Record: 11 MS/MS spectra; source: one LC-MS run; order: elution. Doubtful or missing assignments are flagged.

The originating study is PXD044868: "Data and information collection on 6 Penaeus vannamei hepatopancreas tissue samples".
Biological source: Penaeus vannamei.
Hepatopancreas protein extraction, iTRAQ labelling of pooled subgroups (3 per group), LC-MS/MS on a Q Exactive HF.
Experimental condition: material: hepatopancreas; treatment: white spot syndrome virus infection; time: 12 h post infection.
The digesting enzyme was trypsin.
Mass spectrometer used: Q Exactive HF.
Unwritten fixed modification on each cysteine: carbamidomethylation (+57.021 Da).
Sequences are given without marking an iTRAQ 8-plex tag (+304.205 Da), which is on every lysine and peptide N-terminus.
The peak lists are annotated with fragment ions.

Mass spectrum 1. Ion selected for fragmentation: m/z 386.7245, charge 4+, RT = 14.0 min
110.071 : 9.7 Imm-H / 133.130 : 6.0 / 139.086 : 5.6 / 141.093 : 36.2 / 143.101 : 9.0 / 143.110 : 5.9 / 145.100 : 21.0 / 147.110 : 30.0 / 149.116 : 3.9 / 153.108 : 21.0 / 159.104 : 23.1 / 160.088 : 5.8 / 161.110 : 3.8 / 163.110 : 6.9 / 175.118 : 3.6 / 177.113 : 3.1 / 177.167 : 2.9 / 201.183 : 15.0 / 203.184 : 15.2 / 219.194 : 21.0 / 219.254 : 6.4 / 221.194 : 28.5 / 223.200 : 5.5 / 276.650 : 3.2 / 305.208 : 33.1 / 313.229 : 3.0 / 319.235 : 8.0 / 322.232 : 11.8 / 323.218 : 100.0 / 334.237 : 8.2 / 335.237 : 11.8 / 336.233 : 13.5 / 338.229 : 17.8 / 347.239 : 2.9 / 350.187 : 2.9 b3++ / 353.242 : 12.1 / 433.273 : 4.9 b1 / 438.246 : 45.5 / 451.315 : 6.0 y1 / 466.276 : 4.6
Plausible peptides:
* QEHIGHSK, probability 0.90
PTMs: only the fixed ones; Calculated monoisotopic mass: 1542.8728 Da; Precursor mass error: -2.5 ppm; Matched intensity: 4%; Bonds covered: 3 of 7; Order not fixed by the main ion series: E2-H3, I4-S7

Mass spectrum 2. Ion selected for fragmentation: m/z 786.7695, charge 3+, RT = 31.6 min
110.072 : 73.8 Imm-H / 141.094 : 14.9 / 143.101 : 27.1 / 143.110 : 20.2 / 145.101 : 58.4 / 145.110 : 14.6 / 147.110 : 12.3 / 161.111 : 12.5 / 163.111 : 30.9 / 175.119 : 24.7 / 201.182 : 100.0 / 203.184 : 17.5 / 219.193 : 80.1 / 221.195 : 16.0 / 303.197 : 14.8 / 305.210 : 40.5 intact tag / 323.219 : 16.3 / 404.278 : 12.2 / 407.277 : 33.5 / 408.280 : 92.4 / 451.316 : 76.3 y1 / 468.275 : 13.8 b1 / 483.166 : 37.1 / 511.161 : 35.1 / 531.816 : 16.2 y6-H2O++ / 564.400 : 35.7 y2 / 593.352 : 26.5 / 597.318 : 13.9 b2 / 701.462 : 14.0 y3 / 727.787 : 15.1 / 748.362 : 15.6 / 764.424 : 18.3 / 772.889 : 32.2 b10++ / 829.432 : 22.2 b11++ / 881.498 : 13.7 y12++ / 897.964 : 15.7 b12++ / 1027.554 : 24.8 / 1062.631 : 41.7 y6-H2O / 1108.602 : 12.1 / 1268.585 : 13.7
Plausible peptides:
* YEPREEGLHELHIK, probability 0.90
PTMs: only the fixed ones; Calculated monoisotopic mass: 2357.2953 Da; Precursor mass error: -3.7 ppm; Matched intensity: 34%; Bonds covered: 6 of 13; Order not fixed by the main ion series: P3-E10

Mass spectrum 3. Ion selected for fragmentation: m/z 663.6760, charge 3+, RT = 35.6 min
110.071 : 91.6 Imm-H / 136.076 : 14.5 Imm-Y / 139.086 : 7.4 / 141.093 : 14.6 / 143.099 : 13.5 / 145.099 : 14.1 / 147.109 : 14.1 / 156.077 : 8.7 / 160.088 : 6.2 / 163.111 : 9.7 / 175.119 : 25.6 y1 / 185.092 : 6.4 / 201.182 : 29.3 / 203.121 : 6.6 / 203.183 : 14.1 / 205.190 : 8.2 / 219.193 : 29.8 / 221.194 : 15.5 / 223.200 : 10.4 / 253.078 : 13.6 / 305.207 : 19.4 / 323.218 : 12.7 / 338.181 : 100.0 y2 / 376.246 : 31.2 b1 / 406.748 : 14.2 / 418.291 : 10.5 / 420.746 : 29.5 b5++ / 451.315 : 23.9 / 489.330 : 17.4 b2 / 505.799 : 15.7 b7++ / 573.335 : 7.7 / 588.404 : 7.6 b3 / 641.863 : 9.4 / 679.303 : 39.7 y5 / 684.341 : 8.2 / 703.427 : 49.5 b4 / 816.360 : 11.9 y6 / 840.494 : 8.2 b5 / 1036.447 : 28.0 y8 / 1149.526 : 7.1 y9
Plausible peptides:
* AIVDHLGYHPEDYR, probability 0.99
PTMs: only the fixed ones; Calculated monoisotopic mass: 1988.0059 Da; Precursor mass error: +0.1 ppm; Matched intensity: 59%; Bonds covered: 11 of 13; Order not fixed by the main ion series: P10-D12

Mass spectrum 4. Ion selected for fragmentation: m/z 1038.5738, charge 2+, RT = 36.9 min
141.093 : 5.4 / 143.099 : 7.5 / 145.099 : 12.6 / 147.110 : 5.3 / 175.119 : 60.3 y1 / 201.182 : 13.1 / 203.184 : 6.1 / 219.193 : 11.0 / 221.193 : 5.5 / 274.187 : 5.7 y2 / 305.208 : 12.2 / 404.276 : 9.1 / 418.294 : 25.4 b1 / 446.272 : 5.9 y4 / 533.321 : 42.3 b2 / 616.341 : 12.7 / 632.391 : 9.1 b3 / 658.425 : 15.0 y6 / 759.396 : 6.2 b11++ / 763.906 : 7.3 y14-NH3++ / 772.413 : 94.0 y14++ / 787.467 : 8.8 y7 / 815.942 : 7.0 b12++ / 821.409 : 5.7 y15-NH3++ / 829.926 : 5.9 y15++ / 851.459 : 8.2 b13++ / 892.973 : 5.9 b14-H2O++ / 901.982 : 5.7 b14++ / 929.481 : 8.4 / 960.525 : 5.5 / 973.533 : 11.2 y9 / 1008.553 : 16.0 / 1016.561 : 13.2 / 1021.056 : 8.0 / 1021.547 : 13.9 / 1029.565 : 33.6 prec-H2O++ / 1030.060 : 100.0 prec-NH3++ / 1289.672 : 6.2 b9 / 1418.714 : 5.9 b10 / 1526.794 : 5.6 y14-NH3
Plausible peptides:
* IDVSNNRGEEVLATVR, probability 0.99
PTMs: only the fixed ones; Calculated monoisotopic mass: 2075.1278 Da; Precursor mass error: +2.5 ppm; Matched intensity: 74%; Bonds covered: 11 of 15; Order not fixed by the main ion series: S4-R7, G8-E9

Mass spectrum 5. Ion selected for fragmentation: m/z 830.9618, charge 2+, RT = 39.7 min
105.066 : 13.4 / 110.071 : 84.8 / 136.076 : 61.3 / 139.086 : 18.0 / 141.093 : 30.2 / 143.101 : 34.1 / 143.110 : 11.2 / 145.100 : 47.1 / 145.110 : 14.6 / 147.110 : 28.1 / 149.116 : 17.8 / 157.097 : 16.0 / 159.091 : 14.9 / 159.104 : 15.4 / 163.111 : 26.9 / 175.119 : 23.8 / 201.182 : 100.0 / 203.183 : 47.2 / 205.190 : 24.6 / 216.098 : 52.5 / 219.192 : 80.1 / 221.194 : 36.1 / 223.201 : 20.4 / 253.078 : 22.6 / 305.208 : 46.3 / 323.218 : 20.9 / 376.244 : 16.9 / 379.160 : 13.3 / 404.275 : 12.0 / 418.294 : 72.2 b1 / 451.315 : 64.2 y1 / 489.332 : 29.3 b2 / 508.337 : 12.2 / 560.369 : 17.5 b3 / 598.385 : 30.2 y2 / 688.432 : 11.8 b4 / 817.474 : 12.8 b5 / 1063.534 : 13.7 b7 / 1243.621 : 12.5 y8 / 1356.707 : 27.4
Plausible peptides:
* LAAQEMDFK, probability 0.99
PTMs: only the fixed ones; Calculated monoisotopic mass: 1659.9116 Da; Precursor mass error: -1.5 ppm; Matched intensity: 21%; Bonds covered: 7 of 8; Order not fixed by the main ion series: M6-D7

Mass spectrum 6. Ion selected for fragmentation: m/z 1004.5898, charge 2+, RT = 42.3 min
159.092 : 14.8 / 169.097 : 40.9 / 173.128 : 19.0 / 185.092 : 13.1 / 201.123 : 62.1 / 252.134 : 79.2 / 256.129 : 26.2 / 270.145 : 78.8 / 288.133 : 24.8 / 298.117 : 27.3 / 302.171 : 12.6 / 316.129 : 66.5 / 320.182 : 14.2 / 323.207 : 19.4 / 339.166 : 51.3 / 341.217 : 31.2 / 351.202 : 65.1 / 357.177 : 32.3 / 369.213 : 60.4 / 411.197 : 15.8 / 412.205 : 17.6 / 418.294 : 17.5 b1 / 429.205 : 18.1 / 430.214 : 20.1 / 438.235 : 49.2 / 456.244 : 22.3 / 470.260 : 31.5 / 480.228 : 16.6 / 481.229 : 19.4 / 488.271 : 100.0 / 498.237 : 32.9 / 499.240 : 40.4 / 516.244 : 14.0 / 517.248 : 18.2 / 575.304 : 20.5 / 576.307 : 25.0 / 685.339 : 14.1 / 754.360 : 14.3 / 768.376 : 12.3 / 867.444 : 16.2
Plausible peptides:
* LISEGVVTPEEVK, probability 0.60

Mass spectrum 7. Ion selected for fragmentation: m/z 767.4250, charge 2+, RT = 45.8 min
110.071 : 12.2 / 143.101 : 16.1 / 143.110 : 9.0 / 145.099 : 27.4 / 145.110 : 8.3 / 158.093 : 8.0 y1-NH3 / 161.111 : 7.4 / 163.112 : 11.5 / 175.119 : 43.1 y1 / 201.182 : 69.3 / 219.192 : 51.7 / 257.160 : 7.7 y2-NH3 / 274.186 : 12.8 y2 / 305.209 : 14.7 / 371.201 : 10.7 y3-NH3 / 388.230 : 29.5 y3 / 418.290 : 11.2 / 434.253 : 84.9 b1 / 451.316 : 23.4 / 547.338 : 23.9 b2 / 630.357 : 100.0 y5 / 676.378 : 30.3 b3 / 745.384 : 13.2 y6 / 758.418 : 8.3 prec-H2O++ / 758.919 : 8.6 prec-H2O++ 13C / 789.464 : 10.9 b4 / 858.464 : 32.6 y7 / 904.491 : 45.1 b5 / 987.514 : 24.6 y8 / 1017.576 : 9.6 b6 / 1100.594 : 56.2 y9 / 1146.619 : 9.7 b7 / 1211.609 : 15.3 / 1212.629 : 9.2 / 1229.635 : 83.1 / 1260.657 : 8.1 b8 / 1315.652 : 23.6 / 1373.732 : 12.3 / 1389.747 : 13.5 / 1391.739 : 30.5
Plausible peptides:
* ELELDLENVR, probability 0.99
PTMs: only the fixed ones; Calculated monoisotopic mass: 1532.8353 Da; Precursor mass error: +0.1 ppm; Matched intensity: 56%; Bonds covered: 9 of 9; Order not fixed by the main ion series: none

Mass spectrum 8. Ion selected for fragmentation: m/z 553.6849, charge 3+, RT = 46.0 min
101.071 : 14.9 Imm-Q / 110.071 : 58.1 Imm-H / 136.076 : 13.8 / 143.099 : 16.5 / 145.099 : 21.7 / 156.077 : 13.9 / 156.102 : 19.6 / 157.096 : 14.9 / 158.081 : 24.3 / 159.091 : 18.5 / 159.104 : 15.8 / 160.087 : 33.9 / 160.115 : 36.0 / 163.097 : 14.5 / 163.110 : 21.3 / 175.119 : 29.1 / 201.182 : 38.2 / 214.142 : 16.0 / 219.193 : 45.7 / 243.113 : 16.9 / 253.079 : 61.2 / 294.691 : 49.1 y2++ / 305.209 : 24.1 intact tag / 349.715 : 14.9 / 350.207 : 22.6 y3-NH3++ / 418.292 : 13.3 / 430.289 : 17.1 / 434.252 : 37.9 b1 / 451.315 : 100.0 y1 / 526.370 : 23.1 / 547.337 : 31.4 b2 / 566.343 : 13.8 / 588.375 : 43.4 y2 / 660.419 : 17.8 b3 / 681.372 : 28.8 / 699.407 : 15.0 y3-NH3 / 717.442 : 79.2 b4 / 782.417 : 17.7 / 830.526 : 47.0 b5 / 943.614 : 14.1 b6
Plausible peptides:
* EILGILQHK, probability 0.99
PTMs: only the fixed ones; Calculated monoisotopic mass: 1658.0340 Da; Precursor mass error: -0.7 ppm; Matched intensity: 48%; Bonds covered: 8 of 8; Order not fixed by the main ion series: none

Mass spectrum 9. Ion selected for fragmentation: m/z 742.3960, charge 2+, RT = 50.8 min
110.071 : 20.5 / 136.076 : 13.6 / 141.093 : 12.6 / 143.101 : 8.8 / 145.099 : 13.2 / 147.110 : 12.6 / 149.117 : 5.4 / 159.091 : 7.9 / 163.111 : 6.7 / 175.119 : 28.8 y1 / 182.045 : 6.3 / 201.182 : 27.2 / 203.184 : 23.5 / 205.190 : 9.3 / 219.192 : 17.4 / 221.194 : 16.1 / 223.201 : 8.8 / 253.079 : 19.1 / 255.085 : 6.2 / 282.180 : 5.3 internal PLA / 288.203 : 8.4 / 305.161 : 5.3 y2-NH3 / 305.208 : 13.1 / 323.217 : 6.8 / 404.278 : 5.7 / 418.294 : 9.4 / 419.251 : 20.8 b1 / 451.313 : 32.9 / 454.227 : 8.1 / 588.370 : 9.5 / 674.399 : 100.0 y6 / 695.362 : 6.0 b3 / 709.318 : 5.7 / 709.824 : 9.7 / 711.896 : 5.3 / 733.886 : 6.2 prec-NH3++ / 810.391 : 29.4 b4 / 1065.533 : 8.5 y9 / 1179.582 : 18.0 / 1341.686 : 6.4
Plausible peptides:
* NFEDPLAAFR, probability 0.90
PTMs: only the fixed ones; Calculated monoisotopic mass: 1482.7774 Da; Precursor mass error: +0.0 ppm; Matched intensity: 36%; Bonds covered: 4 of 9; Order not fixed by the main ion series: F2-E3, P5-F9

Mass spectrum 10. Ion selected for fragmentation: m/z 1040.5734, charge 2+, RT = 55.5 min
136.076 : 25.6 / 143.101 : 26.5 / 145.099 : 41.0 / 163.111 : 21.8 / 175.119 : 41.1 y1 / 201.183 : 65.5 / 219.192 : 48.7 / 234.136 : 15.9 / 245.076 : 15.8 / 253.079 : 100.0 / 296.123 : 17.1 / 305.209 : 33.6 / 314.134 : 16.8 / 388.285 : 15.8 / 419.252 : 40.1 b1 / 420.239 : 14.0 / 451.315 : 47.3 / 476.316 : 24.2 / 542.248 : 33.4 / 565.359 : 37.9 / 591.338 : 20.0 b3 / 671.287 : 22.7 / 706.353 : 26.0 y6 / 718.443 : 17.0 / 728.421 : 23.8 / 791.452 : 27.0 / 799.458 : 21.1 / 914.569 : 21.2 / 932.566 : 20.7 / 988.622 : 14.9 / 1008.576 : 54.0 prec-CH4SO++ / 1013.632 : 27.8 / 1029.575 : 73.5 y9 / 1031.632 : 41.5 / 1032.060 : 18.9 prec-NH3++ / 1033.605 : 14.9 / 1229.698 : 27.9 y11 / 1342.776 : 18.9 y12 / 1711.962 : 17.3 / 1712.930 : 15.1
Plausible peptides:
* NTAM[Oxidation]ISIPLLGPTFER, probability 0.90
PTMs: oxidation on M4; Calculated monoisotopic mass: 2079.1341 Da; Precursor mass error: -0.9 ppm; Matched intensity: 27%; Bonds covered: 7 of 15; Order not fixed by the main ion series: T2-A3, S6-I7, P8-L10, G11-E15

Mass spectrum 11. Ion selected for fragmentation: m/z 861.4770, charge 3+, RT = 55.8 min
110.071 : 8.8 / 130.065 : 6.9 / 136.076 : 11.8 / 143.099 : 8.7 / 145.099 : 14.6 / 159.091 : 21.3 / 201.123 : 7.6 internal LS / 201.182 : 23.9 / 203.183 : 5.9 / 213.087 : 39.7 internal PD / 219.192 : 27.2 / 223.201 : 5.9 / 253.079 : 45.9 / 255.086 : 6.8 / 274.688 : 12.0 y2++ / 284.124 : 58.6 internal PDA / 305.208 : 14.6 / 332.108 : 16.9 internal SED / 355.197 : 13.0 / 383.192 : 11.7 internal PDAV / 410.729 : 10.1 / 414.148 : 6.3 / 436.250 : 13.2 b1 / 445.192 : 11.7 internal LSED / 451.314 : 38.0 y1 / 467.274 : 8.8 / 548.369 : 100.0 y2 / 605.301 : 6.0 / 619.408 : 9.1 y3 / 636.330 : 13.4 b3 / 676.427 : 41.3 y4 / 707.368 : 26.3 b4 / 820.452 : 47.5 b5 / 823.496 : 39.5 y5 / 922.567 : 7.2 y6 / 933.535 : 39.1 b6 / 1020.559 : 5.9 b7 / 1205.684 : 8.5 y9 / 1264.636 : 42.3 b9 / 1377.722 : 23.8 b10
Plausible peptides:
* MAEALLSEDLPDAVFGAPK, probability 0.90
PTMs: only the fixed ones; Calculated monoisotopic mass: 2581.3923 Da; Precursor mass error: +6.5 ppm; Matched intensity: 71%; Bonds covered: 14 of 18; Order not fixed by the main ion series: A2-E3, E8-D9, P11-A13